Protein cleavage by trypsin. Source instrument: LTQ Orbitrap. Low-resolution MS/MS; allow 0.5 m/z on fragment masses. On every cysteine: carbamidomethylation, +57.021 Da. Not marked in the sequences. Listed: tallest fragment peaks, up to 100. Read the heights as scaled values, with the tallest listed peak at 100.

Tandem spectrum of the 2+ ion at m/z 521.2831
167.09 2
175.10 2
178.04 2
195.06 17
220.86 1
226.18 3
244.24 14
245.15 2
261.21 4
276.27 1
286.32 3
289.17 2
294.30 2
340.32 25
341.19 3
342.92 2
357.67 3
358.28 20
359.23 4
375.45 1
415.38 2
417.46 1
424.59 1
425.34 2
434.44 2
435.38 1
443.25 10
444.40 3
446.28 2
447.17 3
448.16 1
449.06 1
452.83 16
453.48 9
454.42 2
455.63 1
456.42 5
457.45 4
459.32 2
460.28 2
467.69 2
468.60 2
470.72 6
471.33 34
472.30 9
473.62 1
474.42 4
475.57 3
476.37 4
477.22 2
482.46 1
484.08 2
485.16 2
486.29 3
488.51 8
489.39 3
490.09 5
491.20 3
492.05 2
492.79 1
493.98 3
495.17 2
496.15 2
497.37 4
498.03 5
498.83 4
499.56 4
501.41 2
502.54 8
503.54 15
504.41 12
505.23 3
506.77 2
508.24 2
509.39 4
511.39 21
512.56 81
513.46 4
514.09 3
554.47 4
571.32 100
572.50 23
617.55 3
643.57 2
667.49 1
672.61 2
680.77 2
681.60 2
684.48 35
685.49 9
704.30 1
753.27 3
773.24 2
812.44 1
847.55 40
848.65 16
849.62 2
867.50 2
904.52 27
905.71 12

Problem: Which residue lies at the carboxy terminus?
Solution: R, that is, arginine.

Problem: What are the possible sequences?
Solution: HGYIPGKNR
Reliability: firm, 99%

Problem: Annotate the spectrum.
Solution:
m/z 571.32: y5
m/z 512.56: parent-H2O^2+
m/z 847.55: y7
m/z 684.48: y6
m/z 471.33: b4
m/z 904.52: y8
m/z 340.32: b3-H2O
m/z 572.50: y5 M+1
m/z 358.28: b3
m/z 195.06: b2
m/z 848.65: y7 M+1
m/z 452.83: y8^2+
m/z 905.71: y8 M+1
m/z 685.49: y6 M+1
m/z 472.30: b4 M+1
m/z 359.23: b3 M+1
m/z 474.42: y4
m/z 175.10: y1
m/z 289.17: y2
m/z 867.50: b8

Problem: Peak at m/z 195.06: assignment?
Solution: The peak at m/z 195.06 is b2: the first 2 residues (HG), charge 1+.

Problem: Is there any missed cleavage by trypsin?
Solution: The sequence shows 1: after K7.

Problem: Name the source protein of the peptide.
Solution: Coronin-1C (Coro1c, Q9WUM4), residues 392 to 400.

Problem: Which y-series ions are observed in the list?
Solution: y1, y2, y4, y5, y6, y7 and y8.